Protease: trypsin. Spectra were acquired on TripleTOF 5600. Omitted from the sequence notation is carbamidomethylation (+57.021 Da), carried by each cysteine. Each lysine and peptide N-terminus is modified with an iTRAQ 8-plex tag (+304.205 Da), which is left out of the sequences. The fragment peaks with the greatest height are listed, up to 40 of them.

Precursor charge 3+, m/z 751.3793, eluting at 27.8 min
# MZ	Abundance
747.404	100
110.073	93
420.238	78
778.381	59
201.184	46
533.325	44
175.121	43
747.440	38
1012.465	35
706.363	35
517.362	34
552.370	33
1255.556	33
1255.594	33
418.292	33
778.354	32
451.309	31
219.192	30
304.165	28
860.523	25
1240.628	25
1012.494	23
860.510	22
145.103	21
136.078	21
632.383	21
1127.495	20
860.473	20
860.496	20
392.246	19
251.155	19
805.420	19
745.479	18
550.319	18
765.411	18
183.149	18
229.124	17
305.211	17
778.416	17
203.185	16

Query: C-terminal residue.
Arginine (R).

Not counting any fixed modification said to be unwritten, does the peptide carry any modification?
No, none to report.

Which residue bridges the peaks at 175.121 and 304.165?
Observed difference: 129.044. Matching residue: glutamate (E). Residue mass: 129.043.

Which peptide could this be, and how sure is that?
1. DLVDLHGADAYPFTEER (prob. 0.99)

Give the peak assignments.
747.404  b4
110.073  imm H
420.238  b1
778.381  y6
533.325  b2
175.121  y1
1012.465  y8
1255.556  y11
304.165  y2
1240.628  b9
860.510  b5
136.078  imm Y
632.383  b3
1127.495  y9
392.246  a1
305.211  whole tag